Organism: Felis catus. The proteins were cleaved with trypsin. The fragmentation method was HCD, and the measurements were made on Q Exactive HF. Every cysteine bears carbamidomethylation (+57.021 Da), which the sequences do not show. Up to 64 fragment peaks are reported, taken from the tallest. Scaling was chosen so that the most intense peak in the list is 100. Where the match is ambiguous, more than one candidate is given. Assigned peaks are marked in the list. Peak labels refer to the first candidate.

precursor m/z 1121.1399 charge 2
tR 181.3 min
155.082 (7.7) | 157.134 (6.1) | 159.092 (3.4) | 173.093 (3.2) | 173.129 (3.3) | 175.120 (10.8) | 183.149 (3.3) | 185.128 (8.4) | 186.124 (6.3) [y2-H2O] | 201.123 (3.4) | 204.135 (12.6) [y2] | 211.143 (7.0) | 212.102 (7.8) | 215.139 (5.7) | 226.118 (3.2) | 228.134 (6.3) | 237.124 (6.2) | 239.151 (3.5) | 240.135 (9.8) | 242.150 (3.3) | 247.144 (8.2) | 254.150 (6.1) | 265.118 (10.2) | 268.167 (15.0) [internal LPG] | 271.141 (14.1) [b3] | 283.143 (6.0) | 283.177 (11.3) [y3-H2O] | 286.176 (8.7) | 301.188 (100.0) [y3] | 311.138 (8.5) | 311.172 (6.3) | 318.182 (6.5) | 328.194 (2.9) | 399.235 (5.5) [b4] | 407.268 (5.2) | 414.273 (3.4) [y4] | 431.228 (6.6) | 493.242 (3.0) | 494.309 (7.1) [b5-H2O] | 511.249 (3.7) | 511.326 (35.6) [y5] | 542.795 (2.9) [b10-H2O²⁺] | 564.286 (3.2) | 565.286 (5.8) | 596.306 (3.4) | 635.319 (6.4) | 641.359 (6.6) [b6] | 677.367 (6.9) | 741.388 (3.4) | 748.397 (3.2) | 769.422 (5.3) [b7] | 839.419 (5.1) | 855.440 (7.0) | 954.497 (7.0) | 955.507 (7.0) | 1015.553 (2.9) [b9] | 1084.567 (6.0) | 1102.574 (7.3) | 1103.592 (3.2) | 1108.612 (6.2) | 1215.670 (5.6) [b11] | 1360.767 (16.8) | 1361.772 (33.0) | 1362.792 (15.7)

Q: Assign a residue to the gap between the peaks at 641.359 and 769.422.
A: Gap 128.063: glutamine (Q), residue mass 128.059.

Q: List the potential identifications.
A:
1. AAQKLEQFVSILMASIPLPGK (prob. 99%)

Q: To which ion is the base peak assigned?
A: The signal at m/z 301.188 is annotated y3: the last 3 residues (PGK), charge 1+.

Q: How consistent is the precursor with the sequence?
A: +2.2 ppm, based on a calculated m/z of 1121.1374.

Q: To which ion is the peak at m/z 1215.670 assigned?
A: Peak m/z 1215.670 -> b11: the first 11 residues (AAQKLEQFVSI), charge 1+.

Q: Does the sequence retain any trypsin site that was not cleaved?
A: The enzyme failed to cut after K4, giving a count of 1.